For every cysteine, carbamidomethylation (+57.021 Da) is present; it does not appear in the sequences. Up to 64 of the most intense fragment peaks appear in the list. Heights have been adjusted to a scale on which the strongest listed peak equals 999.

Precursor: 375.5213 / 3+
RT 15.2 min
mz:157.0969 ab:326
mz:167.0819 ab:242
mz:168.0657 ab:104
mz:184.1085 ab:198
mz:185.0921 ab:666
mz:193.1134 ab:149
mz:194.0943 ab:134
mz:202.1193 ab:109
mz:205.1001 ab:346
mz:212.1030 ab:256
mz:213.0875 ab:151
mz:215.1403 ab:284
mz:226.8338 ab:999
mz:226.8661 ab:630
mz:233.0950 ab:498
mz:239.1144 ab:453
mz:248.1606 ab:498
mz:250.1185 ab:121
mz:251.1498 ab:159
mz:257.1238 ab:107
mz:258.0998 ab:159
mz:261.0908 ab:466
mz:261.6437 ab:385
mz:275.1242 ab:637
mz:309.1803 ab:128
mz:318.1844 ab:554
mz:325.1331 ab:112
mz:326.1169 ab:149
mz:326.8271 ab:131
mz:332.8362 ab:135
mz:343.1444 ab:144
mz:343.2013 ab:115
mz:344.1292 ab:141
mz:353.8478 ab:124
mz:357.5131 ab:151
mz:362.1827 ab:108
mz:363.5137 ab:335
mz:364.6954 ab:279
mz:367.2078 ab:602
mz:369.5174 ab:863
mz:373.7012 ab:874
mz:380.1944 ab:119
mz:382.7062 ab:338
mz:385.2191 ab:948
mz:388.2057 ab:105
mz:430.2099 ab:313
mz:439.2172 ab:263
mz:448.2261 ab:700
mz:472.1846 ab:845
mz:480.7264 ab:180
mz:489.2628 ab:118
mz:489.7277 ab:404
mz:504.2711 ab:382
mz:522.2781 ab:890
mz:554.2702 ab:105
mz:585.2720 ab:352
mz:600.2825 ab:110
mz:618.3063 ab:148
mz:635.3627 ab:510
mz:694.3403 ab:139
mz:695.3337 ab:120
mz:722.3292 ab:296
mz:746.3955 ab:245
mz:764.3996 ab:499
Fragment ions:
184.1085 → y(3)-H2O 2+
193.1134 → y(3) 2+
202.1193 → a(2)
205.1001 → internal-TM-CO
212.1030 → b(2)-H2O
213.0875 → b(2)-NH3
233.0950 → internal-TM
239.1144 → internal-HT
248.1606 → y(2)
251.1498 → internal-IH
261.0908 → internal-ME
261.6437 → y(4) 2+
275.1242 → internal-HH
309.1803 → y(5)-H2O 2+
318.1844 → y(5) 2+
332.8362 → y(8) 3+
343.1444 → b(3)-H2O
344.1292 → b(3)-NH3
362.1827 → internal-EIH-H2O
367.2078 → y(3)-H2O
369.5174 → precursor-H2O 3+
373.7012 → y(6)-H2O 2+
380.1944 → internal-EIH
382.7062 → y(6) 2+
385.2191 → y(3)
439.2172 → y(7)-H2O 2+
448.2261 → y(7) 2+
472.1846 → b(4)-H2O
480.7264 → b(8)-H2O 2+
489.7277 → b(8) 2+
504.2711 → y(4)-H2O
522.2781 → y(4)
585.2720 → b(5)-H2O
635.3627 → y(5)
722.3292 → b(6)-H2O
746.3955 → y(6)-H2O
764.3996 → y(6)
Top hit: QTMEIHHTK
How sure: very strong, 99%
Close rivals: none in contention
Modifications: none
Elemental formula: C47H77N15O15S
Monoisotopic mass: 1123.5444 Da
Intensity explained: 70%
Cleavages seen: 8 of 8
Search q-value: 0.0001
Protein match: Superoxide dismutase [Mn] (sodA, P66828)
Order taken from the database: none

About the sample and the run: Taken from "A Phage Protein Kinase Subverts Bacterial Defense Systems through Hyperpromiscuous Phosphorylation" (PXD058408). Sampled organism(s): Escherichia coli. Sample details: material: cells. Digestion enzyme: trypsin. Which fragmentation method? HCD.